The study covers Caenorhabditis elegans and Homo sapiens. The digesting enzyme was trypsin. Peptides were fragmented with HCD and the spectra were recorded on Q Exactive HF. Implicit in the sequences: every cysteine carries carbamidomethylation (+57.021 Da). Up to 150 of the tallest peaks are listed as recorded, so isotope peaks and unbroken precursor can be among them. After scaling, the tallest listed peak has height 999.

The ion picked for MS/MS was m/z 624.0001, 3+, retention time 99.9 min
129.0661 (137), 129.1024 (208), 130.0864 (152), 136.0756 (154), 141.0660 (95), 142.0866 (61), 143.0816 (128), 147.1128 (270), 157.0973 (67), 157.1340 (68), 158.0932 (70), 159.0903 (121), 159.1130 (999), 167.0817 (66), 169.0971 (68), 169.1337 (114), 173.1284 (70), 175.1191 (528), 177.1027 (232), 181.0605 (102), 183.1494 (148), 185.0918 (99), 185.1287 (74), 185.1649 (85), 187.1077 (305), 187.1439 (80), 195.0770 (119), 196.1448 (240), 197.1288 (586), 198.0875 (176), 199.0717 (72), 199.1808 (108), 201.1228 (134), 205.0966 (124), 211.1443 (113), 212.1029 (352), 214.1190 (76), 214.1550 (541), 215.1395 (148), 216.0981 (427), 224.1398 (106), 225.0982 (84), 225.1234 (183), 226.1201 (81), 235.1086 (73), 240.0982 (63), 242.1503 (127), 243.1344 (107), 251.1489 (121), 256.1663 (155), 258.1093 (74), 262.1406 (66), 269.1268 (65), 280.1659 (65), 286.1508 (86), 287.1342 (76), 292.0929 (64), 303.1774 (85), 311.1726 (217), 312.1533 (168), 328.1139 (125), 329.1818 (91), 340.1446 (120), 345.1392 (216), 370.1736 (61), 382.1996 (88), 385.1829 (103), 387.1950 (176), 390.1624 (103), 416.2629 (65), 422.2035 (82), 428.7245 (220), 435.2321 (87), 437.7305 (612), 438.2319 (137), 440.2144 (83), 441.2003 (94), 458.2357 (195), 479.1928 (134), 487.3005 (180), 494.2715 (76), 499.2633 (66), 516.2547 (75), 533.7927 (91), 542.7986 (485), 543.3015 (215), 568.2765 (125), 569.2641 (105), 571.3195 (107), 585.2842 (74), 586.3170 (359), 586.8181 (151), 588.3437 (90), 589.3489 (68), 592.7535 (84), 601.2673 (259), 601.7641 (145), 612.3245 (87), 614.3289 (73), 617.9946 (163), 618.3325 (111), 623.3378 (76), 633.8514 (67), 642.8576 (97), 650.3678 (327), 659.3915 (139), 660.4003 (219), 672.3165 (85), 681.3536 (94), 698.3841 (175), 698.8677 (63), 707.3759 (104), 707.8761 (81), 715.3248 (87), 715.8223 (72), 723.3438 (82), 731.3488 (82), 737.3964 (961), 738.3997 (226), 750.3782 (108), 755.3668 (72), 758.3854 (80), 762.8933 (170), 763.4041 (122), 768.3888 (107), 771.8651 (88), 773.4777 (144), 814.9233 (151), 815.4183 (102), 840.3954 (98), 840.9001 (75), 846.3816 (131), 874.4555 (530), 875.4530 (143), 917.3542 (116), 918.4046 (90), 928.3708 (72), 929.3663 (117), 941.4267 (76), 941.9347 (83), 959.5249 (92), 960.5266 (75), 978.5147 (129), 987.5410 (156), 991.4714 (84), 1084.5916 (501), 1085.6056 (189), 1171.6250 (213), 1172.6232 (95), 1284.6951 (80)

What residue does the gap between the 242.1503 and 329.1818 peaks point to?
The gap equals 87.0315 and corresponds to serine (S), which has a residue mass of 87.0320.

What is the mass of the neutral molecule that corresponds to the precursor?
1868.978 Da = 3 × (m/z − 1.00728).

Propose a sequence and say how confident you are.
{"QLSQELSPLHSYAIQR": 0.99}

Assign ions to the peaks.
y1: 175.1191
y2: 303.1774
y3: 416.2629
y4: 487.3005
y5: 650.3678
y6: 737.3964
y7: 874.4555
y7 2+: 437.7305
y8: 987.5410
y8 2+: 494.2715
y9: 1084.5916
y9 2+: 542.7986
y10: 1171.6250
y10 2+: 586.3170
y11 2+: 642.8576
y12 2+: 707.3759
y14 2+: 814.9233
b2: 242.1503
b3: 329.1818
y1-NH3: 158.0932
y2-NH3: 286.1508
y7-H2O 2+: 428.7245
y9-H2O 2+: 533.7927
y11-H2O 2+: 633.8514
y12-NH3 2+: 698.8677
y13-NH3 2+: 762.8933
b2-H2O: 224.1398
b2-NH3: 225.1234
b3-H2O: 311.1726
b3-NH3: 312.1533
b4-NH3: 440.2144
b5-H2O: 568.2765
b6-H2O: 681.3536
b7-H2O: 768.3888
a2: 214.1550
parent-H2O 3+: 617.9946
int SP-CO: 157.0973
int AI-CO: 157.1340
int SP-H2O: 167.0817
int LS-CO: 173.1284
int PL-CO: 183.1494
int SP: 185.0918
int AI: 185.1287
int SQ-H2O: 198.0875
int LS: 201.1228
int PL: 211.1443
int EL-CO: 215.1395
int SQ: 216.0981
int HS: 225.0982
int YA: 235.1086
int QE-H2O: 240.0982
int EL: 243.1344
int LH: 251.1489
int QE: 258.1093
int SQE: 345.1392
imm Y: 136.0756
y7 2+ iso1: 438.2319
y9 2+ iso1: 543.3015
y10 2+ iso1: 586.8181
parent-H2O 3+ iso1: 618.3325
y12 2+ iso1: 707.8761
y6 iso1: 738.3997
y14 2+ iso1: 815.4183
y7 iso1: 875.4530
y10 iso1: 1172.6232

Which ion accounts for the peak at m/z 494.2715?
At m/z 494.2715 the ion is y8 2+, which denotes the last 8 residues (LHSYAIQR), charge 2+.

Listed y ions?
y1, y2, y3, y4, y5, y6, y7, y8, y9, y10, y11, y12 and y14.

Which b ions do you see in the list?
b2 and b3.